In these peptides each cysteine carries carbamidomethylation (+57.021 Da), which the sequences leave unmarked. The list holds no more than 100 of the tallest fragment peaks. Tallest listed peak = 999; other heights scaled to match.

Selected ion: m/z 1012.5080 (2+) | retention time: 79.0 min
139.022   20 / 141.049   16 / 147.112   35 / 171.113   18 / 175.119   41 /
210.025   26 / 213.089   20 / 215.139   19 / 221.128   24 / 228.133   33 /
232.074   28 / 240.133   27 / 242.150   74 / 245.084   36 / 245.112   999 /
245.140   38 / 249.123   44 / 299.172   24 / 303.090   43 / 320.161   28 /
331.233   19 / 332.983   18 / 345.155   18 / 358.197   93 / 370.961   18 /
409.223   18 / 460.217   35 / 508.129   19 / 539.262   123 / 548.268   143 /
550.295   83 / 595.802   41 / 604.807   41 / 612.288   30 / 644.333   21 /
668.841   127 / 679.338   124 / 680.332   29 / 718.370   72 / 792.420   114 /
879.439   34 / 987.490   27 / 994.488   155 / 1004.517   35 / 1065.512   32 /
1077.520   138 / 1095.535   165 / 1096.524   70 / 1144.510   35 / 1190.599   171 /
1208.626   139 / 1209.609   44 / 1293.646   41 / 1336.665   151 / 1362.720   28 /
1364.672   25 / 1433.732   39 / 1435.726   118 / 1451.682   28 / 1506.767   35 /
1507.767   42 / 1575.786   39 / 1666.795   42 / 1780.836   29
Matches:
* LAEHVELSDTIQVACLPE - near certain, 99%
Chemical formula: C87H142N22O31S
Precursor mass error: +4.1 ppm
Explained intensity: 76%
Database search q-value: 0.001
Peptide ends: one end was not made by the enzyme
Order not shown by the fragments: L1-V5, P17-E18
Peaks accounted for:
y2 +PE 245.112
y3 +L 358.197
b5 550.295
b6 +E 679.338
b7 +L 792.420
b8 +S 879.439
b9 +D 994.488
b10 +T 1095.535
b10++ 548.268
b11 +I 1208.626
b11++ 604.807
b12 +Q 1336.665
b12++ 668.841
b13 +V 1435.726
b13++ 718.370
b14 +A 1506.767
b15 +C 1666.795
b10-H2O 1077.520
b10-H2O++ 539.262
b11-H2O 1190.599
b11-H2O++ 595.802
VA internal 171.113
TI internal 215.139
QV internal 228.133
AC internal 232.074
IQ internal 242.150
QVA internal 299.172
ACL internal 345.155
b14 iso1 1507.767

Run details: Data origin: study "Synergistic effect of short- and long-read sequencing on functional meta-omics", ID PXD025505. Conditions of this sample: organism: human gut metagenome; material: feces; clinical group: healthy; extract: protein fraction from sequential DNA/RNA/protein extraction, in-gel tryptic digest. Peptides were produced with trypsin as the protease. The mass spectrometer was Q Exactive HF.